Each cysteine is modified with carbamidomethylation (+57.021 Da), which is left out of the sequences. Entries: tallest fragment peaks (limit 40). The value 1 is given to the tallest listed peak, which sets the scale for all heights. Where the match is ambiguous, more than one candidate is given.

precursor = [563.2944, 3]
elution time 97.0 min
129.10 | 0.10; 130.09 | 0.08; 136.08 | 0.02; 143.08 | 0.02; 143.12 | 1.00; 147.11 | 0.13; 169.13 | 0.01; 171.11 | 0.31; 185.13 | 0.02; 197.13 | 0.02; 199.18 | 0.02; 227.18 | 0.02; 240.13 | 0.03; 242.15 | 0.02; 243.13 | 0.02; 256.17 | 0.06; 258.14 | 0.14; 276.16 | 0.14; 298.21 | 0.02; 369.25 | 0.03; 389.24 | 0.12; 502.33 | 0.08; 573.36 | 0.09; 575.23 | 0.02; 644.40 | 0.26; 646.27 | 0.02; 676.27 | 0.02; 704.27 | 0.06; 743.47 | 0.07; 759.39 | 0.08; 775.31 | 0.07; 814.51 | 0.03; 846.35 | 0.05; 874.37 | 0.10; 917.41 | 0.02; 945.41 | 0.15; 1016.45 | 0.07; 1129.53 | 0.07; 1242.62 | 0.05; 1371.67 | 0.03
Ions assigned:
129.10 → y1-18
130.09 → y1-17
143.08 → internal-AA
143.12 → a2
147.11 → y1
171.11 → b2
185.13 → internal-AL
199.18 → internal-LL-28
227.18 → internal-LL
242.15 → internal-AVA
243.13 → internal-LE
256.17 → internal-AAL
258.14 → y2-18
276.16 → y2
298.21 → internal-ALL
369.25 → internal-AALL
389.24 → y3
502.33 → y4
573.36 → y5
575.23 → internal-EERC
644.40 → y6
743.47 → y7
759.39 → y13^2+
814.51 → y8
874.37 → b7
917.41 → a8
945.41 → b8
Proposed peptide: AVEERCEAVAALLEK
ID confidence: confident, 99%
Modified residues: only the fixed ones | Calculated mass: 1686.8611 Da | Precursor error: +0.2 ppm | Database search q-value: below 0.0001 | Source protein: Uncharacterized protein (LtaPh_2822600, A0A640KM97) | Organism: Leishmania tarentolae | Neutral mass: 1686.861 Da | Order not fixed by the main ion series: A1-V2, E3-E7

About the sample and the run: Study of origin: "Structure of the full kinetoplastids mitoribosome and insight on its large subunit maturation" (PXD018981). Species listed for the study: Leishmania tarentolae and Trypanosoma cruzi cruzi. Proteins were proteolysed with trypsin. The peptides were measured on Q Exactive.